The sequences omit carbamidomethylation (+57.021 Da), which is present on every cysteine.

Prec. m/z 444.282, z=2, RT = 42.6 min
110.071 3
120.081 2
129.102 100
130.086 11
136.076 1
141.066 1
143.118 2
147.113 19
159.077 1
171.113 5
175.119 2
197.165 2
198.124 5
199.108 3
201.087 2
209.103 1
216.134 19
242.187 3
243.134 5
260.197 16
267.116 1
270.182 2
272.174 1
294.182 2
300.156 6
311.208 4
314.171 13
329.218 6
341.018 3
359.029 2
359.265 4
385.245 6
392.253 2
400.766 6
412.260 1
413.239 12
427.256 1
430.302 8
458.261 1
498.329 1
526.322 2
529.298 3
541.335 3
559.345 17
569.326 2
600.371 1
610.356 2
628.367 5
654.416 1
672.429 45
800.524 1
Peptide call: SKIEAVLK
Confidence: 99%
Elemental formula: C40H74N10O12 | Explained intensity: 90% | Bond coverage: 7 of 7 | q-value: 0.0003 | Protein match: Succinate--CoA ligase subunit alpha (GQ588_06380, A0A857DI40) | Stretches of unproven order: none
Fragment assignments: 129.102 is y1-H2O | 130.086 is y1-NH3 | 143.118 is int(AV-CO) | 147.113 is y1 | 171.113 is int(AV) | 198.124 is b2-H2O | 199.108 is b2-NH3 | 201.087 is int(EA) | 216.134 is b2 | 242.187 is y2-H2O | 243.134 is int(IE) | 260.197 is y2 | 300.156 is int(EAV) | 311.208 is b3-H2O | 314.171 is int(IEA) | 329.218 is b3 | 359.265 is y3 | 392.253 is y7-NH3^2 | 400.766 is y7^2 | 413.239 is int(IEAV) | 430.302 is y4 | 458.261 is b4 | 529.298 is b5 | 541.335 is y5-H2O | 559.345 is y5 | 600.371 is a6 | 610.356 is b6-H2O | 628.367 is b6 | 654.416 is y6-H2O | 672.429 is y6 | 800.524 is y7

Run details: organism=Dehalobacter restrictus. Digestion of the proteins employed trypsin. How were the spectra acquired? On Orbitrap Exploris 480, using HCD.